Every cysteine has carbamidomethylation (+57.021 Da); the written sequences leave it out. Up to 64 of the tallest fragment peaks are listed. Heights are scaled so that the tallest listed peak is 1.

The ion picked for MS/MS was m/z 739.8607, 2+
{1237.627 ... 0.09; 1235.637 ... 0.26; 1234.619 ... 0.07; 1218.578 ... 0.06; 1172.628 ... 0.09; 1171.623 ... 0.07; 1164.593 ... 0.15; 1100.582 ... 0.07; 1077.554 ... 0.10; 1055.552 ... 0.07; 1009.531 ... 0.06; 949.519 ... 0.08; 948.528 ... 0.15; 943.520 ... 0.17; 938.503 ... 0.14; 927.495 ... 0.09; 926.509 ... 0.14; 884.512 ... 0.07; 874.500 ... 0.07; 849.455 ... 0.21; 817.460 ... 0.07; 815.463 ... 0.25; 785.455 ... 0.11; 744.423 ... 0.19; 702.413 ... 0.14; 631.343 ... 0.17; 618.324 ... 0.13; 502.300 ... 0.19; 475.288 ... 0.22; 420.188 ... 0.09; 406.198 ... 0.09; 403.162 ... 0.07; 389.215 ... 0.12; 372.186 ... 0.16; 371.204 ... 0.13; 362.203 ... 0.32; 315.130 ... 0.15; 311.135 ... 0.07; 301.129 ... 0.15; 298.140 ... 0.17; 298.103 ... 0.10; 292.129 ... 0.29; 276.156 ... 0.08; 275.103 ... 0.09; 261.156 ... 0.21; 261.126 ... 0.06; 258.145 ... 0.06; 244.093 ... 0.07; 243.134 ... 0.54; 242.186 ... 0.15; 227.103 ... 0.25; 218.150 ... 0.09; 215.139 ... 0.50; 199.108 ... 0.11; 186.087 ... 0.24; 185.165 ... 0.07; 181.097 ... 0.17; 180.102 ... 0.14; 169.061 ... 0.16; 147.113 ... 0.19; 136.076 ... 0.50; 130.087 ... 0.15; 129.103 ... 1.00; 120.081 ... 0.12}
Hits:
1. ANESEVM[Oxidation]NIIGSAK | very high, 99%
Molecular formula: C60H103N17O24S; Calculated monoisotopic mass: 1477.7083 Da; Share of listed intensity explained: 32%; Measured neutral mass: 1477.707 Da; Stretches of unproven order: A1-N2, E5-V6, N8-I9, G11-S12
Interpreted peaks: 129.10 y1-H2O, 130.09 y1-NH3, 147.11 y1, 169.06 b2-NH3, 186.09 b2, 218.15 y2, 258.15 int(IGS), 298.10 b3-NH3, 315.13 b3, 362.20 y4, 475.29 y5, 702.41 y7, 785.46 y8-CH4SO, 849.46 y8, 1077.55 y10, 1164.59 y11
Probably co-isolated: LEYQQALEIQNK [z=2] - 243.13 b2, 261.16 y2, 389.22 y3, 406.20 b3, 502.30 y4, 631.34 y5, 744.42 y6, 815.46 y7, 943.52 y8

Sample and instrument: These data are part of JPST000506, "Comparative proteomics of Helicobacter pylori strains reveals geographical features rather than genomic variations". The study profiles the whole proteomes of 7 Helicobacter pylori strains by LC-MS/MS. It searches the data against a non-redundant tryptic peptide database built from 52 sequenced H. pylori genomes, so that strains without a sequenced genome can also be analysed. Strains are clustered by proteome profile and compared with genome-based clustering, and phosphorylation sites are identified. The sample: organism: Helicobacter pylori. Digestion was done with trypsin.